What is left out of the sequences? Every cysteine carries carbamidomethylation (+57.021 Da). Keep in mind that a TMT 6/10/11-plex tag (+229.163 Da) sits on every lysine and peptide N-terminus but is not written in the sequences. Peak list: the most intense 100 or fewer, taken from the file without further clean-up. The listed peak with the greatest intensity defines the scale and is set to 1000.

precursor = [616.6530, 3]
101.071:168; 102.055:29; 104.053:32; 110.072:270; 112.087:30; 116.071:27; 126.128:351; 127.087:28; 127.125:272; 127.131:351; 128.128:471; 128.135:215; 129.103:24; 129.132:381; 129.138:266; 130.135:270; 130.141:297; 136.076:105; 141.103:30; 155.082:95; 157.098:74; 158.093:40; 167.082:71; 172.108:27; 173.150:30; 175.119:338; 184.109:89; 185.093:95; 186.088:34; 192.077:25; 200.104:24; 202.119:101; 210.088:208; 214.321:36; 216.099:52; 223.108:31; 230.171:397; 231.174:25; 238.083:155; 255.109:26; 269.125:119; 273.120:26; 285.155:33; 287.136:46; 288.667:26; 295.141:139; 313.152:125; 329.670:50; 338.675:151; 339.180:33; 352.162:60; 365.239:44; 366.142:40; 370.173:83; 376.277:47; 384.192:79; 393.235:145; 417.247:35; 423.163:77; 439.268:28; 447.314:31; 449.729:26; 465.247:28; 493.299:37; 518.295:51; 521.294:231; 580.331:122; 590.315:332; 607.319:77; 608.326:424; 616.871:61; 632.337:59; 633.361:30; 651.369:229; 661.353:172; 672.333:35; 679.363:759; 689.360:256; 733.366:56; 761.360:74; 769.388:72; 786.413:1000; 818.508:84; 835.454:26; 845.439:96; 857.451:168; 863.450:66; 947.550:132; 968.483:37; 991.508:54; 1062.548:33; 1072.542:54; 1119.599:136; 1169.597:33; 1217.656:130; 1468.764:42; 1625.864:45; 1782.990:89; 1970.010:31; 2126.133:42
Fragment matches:
mz,ion
175.12,y1
417.25,y3
518.30,y4
632.34,y5
689.36,y6
786.41,y7
857.45,y8
1072.54,y10
1169.60,y11
393.24,b1
521.29,b2
608.33,b3
679.36,b4
863.45,b6
991.51,b7
1062.55,b8
158.09,y1-NH3
287.14,y2-NH3
672.33,y6-NH3
769.39,y7-NH3
968.48,y9-NH3
590.32,b3-H2O
661.35,b4-H2O
845.44,b6-H2O
365.24,a1
493.30,a2
580.33,a3
651.37,a4
835.45,a6
127.09,int. PG-CO
155.08,int. PG
157.10,int. PS-CO
167.08,int. PS-H2O
172.11,int. QA-CO
185.09,int. PS
200.10,int. QA
216.10,int. QS
255.11,int. GNT-H2O
269.13,int. PGN
273.12,int. GNT
295.14,int. PSQ-H2O
313.15,int. PSQ
370.17,int. PGNT
384.19,int. QSAP
101.07,Q immonium
102.06,E immonium
112.09,R-NH3 immonium
136.08,Y immonium
230.17,tag ion
126.13,tag reporter
127.13,tag reporter
127.13,tag reporter
128.13,tag reporter
128.14,tag reporter
129.13,tag reporter
129.14,tag reporter
130.14,tag reporter
130.14,tag reporter
231.17,tag ion isotope
Proposed peptides:
- YQSAPSQAPGNTIER (prob. 99%)
Modified residues: only the fixed ones; Molecular formula: C76[13C]4H127N22[15N]O27; Monoisotopic mass: 1846.9376 Da; Protein match: Spermatogenesis-associated serine-rich protein 2 (SPATS2, Q86XZ4); Protein's organism: Homo sapiens

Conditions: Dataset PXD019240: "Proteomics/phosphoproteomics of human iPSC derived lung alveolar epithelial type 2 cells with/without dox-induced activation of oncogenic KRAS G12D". Sampled organism(s): Homo sapiens. Recorded for this sample: strain: iPSC line with NKX2-1 GFP and SFTPC tdTomato reporters; material: iPSC-derived alveolar epithelial type 2 cells; genotype: doxycycline-inducible KRAS G12D in AAVS1; extract: whole proteome; tmt mix: doxycycline vs vehicle. Peptides were produced with trypsin as the protease. Data acquired on Q Exactive HF-X. Processing: isotope clusters collapsed and converted to charge 1; other peaks left as measured.